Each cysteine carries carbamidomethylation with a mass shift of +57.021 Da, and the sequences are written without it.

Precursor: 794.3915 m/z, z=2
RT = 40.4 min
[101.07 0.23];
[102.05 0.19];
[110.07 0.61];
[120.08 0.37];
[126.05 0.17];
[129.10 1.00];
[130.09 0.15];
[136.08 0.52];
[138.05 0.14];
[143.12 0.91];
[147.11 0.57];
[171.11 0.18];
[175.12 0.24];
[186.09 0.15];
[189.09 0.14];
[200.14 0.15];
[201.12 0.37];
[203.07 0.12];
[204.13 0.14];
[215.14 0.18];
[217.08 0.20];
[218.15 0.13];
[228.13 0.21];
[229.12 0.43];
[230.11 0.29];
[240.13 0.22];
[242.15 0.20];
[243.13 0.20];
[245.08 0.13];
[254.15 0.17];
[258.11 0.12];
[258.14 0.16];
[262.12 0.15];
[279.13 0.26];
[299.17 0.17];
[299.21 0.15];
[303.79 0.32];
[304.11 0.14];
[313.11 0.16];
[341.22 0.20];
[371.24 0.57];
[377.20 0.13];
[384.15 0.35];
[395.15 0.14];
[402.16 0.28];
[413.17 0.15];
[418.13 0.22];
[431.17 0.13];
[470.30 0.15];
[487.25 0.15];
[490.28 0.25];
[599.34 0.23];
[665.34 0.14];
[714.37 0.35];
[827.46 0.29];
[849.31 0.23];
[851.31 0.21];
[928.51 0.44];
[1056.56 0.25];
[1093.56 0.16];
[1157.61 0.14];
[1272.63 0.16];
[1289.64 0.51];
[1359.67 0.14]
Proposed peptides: {"IDSDTQTLDEVPVR": "99%"}
PTMs: none
Molecular formula: C66H110N18O27
Theoretical neutral mass: 1586.7788 Da
From protein: PDZ domain-containing protein 7-like (LOC116292201, A0A6P8HKB0)
Residues: 438-451
Measured neutral mass: 1586.768 Da
Stretches of unproven order: I1-D2, P12-V13
Ions assigned: [(371.24, "y(3)"), (928.51, "y(8)"), (229.12, "b(2)"), (201.12, "a(2)"), (714.37, "y(6)"), (827.46, "y(7)"), (1056.56, "y(9)"), (175.12, "y(1)"), (101.07, "Q immonium"), (599.34, "y(5)"), (102.05, "E immonium"), (1272.63, "y(11)"), (413.17, "b(4)-H2O"), (470.30, "y(4)"), (1157.61, "y(10)"), (1359.67, "y(12)"), (304.11, "int. SDT"), (431.17, "b(4)")]

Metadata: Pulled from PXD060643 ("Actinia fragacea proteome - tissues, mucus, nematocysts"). The biological source of the sample is Actinia fragacea. Recorded for this sample: extract: SDT buffer protein extract, trypsin digest. Enzyme used for proteolysis: trypsin. The spectra come from Q Exactive HF, and fragmentation was by HCD.